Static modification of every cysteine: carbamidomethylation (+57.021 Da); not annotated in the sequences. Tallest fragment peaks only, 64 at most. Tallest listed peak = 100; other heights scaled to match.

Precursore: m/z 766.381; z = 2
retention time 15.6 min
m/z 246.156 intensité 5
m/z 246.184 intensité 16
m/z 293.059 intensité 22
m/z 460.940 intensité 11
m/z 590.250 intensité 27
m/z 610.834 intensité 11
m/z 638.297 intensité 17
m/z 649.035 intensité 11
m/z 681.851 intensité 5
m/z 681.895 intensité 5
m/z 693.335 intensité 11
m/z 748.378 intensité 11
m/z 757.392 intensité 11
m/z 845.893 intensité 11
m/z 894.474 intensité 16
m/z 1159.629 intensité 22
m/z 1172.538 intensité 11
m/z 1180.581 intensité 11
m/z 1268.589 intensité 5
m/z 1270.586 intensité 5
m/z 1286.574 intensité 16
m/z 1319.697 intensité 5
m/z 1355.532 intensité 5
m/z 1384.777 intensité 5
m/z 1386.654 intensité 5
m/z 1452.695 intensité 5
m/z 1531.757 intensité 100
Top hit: GGEEHKAYWLDVK
Match confidence: very likely
Lower-ranked matches: nothing close
Modifications: none
Theoretical neutral mass: 1530.7467 Da
Matched intensity: 56%
Bond coverage: 4 of 12
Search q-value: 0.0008
Precursor neutral mass: 1530.747 Da
Residues the ladder does not order: G1-E4, H5-K6, A7-D11
Explained peaks: 246.184 is y2 +VK; 894.474 is y7; 1159.629 is y9 +HK; 638.297 is b6; 1286.574 is b11; 693.335 is b12 2+ +V; 1268.589 is b11-H2O; 757.392 is precursor-H2O 2+; 1531.757 is precursor

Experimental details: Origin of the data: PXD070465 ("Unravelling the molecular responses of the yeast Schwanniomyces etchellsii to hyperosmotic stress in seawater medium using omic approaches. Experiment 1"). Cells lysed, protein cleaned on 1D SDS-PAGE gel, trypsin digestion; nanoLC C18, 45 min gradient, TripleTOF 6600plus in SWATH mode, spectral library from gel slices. Sample details: organism: Schwanniomyces etchellsii; strain: CECT 11406; material: yeast cells. Proteolytic enzyme: trypsin. Mass spectrometer: TripleTOF 6600+.